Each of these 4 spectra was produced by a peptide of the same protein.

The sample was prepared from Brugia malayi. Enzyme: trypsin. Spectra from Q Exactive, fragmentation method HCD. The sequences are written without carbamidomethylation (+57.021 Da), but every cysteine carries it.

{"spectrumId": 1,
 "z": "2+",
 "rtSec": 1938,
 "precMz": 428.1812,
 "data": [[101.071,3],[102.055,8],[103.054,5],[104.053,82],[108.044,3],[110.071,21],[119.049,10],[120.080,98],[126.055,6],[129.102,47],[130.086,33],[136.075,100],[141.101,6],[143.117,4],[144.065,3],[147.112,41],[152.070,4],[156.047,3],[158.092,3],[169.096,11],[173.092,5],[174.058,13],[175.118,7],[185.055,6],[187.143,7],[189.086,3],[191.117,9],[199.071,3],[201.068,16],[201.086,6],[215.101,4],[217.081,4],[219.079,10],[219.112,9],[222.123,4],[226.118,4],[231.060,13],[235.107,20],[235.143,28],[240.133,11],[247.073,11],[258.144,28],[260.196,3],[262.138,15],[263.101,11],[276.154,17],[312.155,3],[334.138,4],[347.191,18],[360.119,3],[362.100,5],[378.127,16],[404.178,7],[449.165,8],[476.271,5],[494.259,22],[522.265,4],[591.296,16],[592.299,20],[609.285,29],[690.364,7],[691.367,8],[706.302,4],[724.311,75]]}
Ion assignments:
102.055,immonium E
104.053,immonium M
120.080,immonium F
129.102,y1-H2O
130.086,y1-NH3
147.112,y1
173.092,AE-CO internal
191.117,FA-CO internal
201.086,AE internal
219.079,a2
219.112,FA internal
231.060,DD internal
235.107,DF-CO internal
247.073,b2
258.144,y2-H2O
263.101,DF internal
276.154,y2
334.138,DFA internal
347.191,y3
362.100,b3
378.127,DDF internal
449.165,DDFA internal
494.259,y4
609.285,y5
706.302,y6-H2O
724.311,y6
Ranking:
1. MDDFAEK - 99%
Further peaks fit a co-eluting peptide: YVDTLDK (2+, m/z 427.22): y2 262.138, y4 476.271, y5 591.296, b5 592.299, y6 690.364

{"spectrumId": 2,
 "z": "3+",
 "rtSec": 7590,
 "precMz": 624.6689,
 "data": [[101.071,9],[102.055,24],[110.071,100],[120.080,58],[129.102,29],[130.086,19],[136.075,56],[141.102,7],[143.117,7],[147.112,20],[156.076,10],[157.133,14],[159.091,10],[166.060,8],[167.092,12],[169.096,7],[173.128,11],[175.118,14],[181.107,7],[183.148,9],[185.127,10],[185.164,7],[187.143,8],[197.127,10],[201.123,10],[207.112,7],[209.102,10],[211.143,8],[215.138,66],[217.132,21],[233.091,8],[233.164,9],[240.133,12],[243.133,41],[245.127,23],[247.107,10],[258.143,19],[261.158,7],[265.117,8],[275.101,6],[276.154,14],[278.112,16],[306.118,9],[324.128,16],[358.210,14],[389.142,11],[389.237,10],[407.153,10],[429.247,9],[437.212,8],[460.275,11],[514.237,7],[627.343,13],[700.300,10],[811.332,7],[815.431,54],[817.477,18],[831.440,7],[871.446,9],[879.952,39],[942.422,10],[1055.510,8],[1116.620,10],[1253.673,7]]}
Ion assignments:
102.055,immonium E
110.071,immonium H
120.080,immonium F
129.102,y1-H2O
130.086,y1-NH3
136.075,immonium Y
147.112,y1
157.133,LA-CO internal
181.107,HA-CO internal
183.148,LP-CO internal
185.127,LA internal
209.102,HA internal
211.143,LP internal
215.138,a2
217.132,PF-CO internal
233.164,FL-CO internal
243.133,b2
245.127,PF internal
258.143,y2-H2O
261.158,FL internal
276.154,y2
278.112,YN internal
324.128,HAD internal
358.210,LPF internal
389.142,EYN-H2O internal
389.237,y3
407.153,EYN internal
429.247,PFLA internal
437.212,HADL internal
460.275,y4
514.237,YNVH internal
627.343,y11^2+
815.431,y14^2+
817.477,y7
871.446,y15-NH3^2+
879.952,y15^2+
942.422,b8
1055.510,b9
1116.620,y10
1253.673,y11
Ranking:
1. IEYNVHADLPFLALEK - 99%

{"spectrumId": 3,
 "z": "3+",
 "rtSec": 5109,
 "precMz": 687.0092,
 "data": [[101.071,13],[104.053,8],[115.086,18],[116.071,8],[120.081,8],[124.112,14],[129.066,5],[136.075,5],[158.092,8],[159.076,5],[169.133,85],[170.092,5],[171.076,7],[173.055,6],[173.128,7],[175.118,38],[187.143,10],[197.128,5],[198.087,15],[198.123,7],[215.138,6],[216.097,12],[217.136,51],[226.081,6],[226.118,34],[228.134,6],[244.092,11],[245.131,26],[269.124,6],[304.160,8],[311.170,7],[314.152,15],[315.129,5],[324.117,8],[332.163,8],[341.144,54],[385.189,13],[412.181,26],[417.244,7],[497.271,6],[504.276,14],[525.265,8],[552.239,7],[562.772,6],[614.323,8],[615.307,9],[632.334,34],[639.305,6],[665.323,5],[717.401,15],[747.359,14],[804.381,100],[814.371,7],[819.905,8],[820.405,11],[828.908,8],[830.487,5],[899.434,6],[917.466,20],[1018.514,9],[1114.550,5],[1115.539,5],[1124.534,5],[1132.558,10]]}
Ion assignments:
101.071,immonium Q
104.053,immonium M
158.092,y1-NH3
159.076,SA internal
173.055,GD internal
175.118,y1
187.143,TL-CO internal
197.128,TL-H2O internal
198.087,NT-H2O internal
198.123,PQ-CO internal
215.138,TL internal
216.097,NT internal
217.136,a2
226.118,PQ internal
228.134,LN internal
244.092,QD internal
245.131,b2
304.160,y2
314.152,b3-H2O
315.129,QDA internal
332.163,b3
341.144,PQD internal
385.189,b4-H2O
412.181,APQD internal
417.244,y3
504.276,y4
525.265,PQDAL internal
614.323,y5-H2O
615.307,y5-NH3
632.334,y5
639.305,PQDALN internal
747.359,y6
804.381,y7
814.371,b8
819.905,y15-H2O^2+
820.405,y15-H2O^2+ isotope
828.908,y15^2+
899.434,y17-NH3^2+
917.466,y8
1018.514,y9
1114.550,y10-H2O
1124.534,b11-H2O
1132.558,y10
Ranking:
1. LMSAPQDALNTLGDQSLER - 99%

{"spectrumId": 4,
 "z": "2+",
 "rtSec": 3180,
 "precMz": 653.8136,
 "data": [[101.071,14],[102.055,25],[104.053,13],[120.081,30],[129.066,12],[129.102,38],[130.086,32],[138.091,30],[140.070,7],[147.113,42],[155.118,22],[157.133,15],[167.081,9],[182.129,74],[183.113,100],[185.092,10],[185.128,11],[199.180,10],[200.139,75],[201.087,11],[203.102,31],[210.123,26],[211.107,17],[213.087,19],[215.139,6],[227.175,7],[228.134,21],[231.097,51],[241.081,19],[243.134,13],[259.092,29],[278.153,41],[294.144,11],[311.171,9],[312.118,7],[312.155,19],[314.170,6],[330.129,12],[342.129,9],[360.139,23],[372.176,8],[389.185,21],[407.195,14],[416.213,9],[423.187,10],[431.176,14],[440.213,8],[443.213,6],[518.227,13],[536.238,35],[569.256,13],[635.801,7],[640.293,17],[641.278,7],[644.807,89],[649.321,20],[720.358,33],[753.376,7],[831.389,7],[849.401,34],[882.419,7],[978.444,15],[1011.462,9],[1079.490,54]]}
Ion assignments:
101.071,a1
102.055,immonium E
104.053,immonium M
129.102,y1-H2O
130.086,y1-NH3
147.113,y1
157.133,AI-CO internal
185.128,AI internal
200.139,a2
201.087,EA internal
203.102,TE-CO internal
210.123,b2-H2O
211.107,b2-NH3
213.087,TE-H2O internal
215.139,IE-CO internal
228.134,b2
231.097,TE internal
241.081,EE-H2O internal
243.134,IE internal
259.092,EE internal
278.153,y2
311.171,b3-H2O
312.118,EEA-H2O internal
312.155,b3-NH3
314.170,EAI internal
330.129,EEA internal
342.129,TEE-H2O internal
360.139,TEE internal
372.176,IEE internal
389.185,y3-H2O
407.195,y3
431.176,TEEA internal
440.213,b4-H2O
443.213,EEAI internal
518.227,y4-H2O
536.238,y4
569.256,b5-H2O
640.293,b6-H2O
641.278,b6-NH3
644.807,prec-H2O^2+
649.321,y5
720.358,y6
753.376,b7-H2O
831.389,y7-H2O
849.401,y7
882.419,b8-H2O
978.444,y8
1011.462,b9-H2O
1079.490,y9
Ranking:
1. QVTEEAIEEMK - 99%

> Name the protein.
Adenylosuccinate lyase (bma-adsl-1, A0A0I9N4H5).

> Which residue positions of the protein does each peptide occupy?
QVTEEAIEEMK (56-66), MDDFAEK (142-148), LMSAPQDALNTLGDQSLER (311-329), IEYNVHADLPFLALEK (369-384).

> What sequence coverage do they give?
11% of the protein: 53 of 483 residues.